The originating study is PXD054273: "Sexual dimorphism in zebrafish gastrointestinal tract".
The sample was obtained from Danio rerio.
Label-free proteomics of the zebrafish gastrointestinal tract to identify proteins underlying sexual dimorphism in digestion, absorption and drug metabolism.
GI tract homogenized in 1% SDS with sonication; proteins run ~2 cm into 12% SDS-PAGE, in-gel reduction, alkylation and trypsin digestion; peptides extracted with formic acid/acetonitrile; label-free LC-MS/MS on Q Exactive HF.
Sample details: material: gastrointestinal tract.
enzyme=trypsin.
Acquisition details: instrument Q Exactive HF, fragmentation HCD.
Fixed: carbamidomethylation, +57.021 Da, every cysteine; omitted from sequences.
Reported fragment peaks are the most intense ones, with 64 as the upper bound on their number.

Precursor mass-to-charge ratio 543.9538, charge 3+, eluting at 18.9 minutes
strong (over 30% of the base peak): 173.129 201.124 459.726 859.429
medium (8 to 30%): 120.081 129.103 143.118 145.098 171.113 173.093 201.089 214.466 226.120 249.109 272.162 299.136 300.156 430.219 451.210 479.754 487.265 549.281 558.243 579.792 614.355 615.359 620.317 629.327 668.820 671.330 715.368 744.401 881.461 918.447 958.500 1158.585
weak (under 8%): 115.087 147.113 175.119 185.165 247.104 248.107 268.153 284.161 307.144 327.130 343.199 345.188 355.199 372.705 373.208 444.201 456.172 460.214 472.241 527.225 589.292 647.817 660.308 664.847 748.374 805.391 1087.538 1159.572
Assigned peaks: 143.118 [internal-AV-CO]; 145.098 [internal-TA-CO]; 171.113 [internal-AV]; 173.093 [internal-TA]; 173.129 [a2]; 175.119 [y1]; 201.089 [internal-AE]; 201.124 [b2]; 272.162 [internal-TAV]; 284.161 [b3-H2O]; 300.156 [internal-VAE]; 343.199 [internal-TAVA]; 355.199 [b4-H2O]; 372.705 [y6^2]; 373.208 [b4]; 430.219 [y7^2]; 472.241 [internal-VN[Deamidated]EK]; 479.754 [y8^2]; 487.265 [y4]; 579.792 [y10^2]; 615.359 [y5]; 620.317 [y11-H2O^2]; 629.327 [y11^2]; 664.847 [y12^2]; 715.368 [y13^2]; 744.401 [y6]; 859.429 [y7]; 958.500 [y8]; 1087.538 [y9]; 1158.585 [y10]
Matches:
* SITAVAEVN[Deamidated]EKPNTR | 99%
Theoretical neutral mass: 1628.8370 Da
Bonds covered: 11 of 14
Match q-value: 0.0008
Protein: Regucalcin (rgn, Q6TLF6)
Order not fixed by the main ion series: S1-I2, P12-T14